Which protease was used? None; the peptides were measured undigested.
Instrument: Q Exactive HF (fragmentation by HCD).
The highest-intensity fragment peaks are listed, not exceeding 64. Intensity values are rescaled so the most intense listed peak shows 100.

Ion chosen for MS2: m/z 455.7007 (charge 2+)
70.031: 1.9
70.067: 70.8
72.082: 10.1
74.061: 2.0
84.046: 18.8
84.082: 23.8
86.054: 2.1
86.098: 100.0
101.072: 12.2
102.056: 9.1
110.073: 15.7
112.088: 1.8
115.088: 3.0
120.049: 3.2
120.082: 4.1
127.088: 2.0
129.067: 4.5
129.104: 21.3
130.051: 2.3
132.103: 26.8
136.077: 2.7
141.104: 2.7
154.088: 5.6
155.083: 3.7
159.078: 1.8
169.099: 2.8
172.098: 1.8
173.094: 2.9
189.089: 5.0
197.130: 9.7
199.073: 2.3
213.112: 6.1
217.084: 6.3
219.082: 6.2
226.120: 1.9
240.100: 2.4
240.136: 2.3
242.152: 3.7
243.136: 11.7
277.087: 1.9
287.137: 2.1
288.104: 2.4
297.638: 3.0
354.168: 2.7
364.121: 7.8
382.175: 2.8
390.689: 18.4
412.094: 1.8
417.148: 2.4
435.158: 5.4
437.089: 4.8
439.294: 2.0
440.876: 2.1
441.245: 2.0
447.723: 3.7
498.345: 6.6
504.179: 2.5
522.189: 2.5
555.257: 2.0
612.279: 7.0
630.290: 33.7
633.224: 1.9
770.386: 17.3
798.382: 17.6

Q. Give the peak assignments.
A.
mz,ion
132.10,y1 +L
217.08,b2 +SE
364.12,b3 +M(+15.99)
435.16,b4 +A
522.19,b5 +S
242.15,y2-H2O
243.14,y2-NH3
199.07,b2-H2O
417.15,b4-H2O
504.18,b5-H2O
633.22,b6-H2O
189.09,a2
84.05,imm E-H2O
86.10,imm L/I
101.07,imm Q
102.06,imm E

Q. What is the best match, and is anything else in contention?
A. SEM(+15.99)ASEQL [very high]